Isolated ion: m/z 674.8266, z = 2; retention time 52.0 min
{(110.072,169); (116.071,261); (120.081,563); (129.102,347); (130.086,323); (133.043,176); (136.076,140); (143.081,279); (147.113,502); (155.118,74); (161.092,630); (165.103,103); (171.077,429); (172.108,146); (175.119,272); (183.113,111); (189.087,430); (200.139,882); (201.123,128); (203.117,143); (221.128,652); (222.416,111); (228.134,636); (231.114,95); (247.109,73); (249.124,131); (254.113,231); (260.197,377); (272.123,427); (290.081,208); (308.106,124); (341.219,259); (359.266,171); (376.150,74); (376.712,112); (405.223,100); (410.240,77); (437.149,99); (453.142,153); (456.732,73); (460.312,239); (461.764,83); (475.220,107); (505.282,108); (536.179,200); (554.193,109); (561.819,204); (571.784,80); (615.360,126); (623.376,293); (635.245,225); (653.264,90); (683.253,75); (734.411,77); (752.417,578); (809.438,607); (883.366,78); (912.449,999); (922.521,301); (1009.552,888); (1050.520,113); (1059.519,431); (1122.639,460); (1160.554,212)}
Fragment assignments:
- y1, 147.113
- y2, 260.197
- y3, 359.266
- y4, 460.312
- y5, 623.376
- y6, 752.417
- y6^2+, 376.712
- y7, 912.449
- y7^2+, 456.732
- y8, 1059.519
- y9, 1160.554
- b2, 189.087
- y1-H2O, 129.102
- y1-NH3, 130.086
- y6-H2O, 734.411
- y9-H2O^2+, 571.784
- b2-H2O, 171.077
- b3-H2O, 272.123
- a2, 161.092
- int TV-H2O, 183.113
- int TV, 201.123
- int TF-CO, 221.128
- int TF-H2O, 231.114
- int TF, 249.124
- int C[Carbamidomethyl]E, 290.081
- int FC[Carbamidomethyl], 308.106
- int FC[Carbamidomethyl]E, 437.149
- int C[Carbamidomethyl]EY, 453.142
- int C[Carbamidomethyl]EYT, 554.193
- immonium F, 120.081
- immonium C(cam), 133.043
- immonium Y, 136.076
Assignment: TSTFC[Carbamidomethyl]EYTVIK 99%
Formula: C60H93N13O20S; Precursor error: +0.4 ppm; Matched intensity: 55%; Bond coverage: 9 of 10; Organism: Homo sapiens; Measured neutral mass: 1347.639 Da; Residues whose order the peaks leave open: T1-S2
Probably mixed in: NLLSLGHNNIVR (2+), giving y1 175.119, b2 228.134, b3 341.219, y5 615.360, y7 809.438, y8 922.521, y9 1009.552, y10 1122.639

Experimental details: The sample was taken from Homo sapiens. Experimental condition: material: liver tissue; method: LC-MS/MS, Q Exactive HF. Ion dissociation was performed by HCD.